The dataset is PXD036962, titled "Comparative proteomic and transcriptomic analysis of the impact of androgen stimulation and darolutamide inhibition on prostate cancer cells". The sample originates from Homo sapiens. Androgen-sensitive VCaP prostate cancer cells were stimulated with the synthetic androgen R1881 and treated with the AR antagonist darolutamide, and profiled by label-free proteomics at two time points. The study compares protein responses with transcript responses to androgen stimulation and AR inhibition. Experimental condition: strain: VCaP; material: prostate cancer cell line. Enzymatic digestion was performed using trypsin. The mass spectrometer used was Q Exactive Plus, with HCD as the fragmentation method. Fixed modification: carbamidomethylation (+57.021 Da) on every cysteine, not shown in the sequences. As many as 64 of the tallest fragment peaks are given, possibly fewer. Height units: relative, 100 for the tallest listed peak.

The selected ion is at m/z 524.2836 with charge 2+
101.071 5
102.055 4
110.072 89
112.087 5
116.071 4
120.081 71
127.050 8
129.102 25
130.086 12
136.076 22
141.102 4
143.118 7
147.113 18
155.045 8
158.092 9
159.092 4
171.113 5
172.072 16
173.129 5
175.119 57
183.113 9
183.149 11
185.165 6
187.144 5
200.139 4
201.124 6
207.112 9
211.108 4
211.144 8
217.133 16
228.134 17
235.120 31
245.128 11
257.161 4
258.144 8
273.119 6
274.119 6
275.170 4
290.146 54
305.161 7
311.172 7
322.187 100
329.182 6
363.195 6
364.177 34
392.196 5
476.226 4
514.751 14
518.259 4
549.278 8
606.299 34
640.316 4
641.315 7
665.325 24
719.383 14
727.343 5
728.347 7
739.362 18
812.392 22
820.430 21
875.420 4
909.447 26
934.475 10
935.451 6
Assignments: 112.087 (Imm-R-NH3), 158.092 (y1-NH3), 159.092 (Imm-W), 175.119 (y1), 200.139 (a2), 211.108 (b2-NH3), 228.134 (b2), 311.172 (b3-H2O), 329.182 (b3), 363.195 (y3), 549.278 (y4), 606.299 (y5), 719.383 (y6), 820.430 (y7), 934.475 (y8)
Putative IDs: {"INTLGWTSR": "99%"}
Theoretical neutral mass: 1046.5509 Da | Precursor error: +1.7 ppm | Cleavages seen: 7 of 8 | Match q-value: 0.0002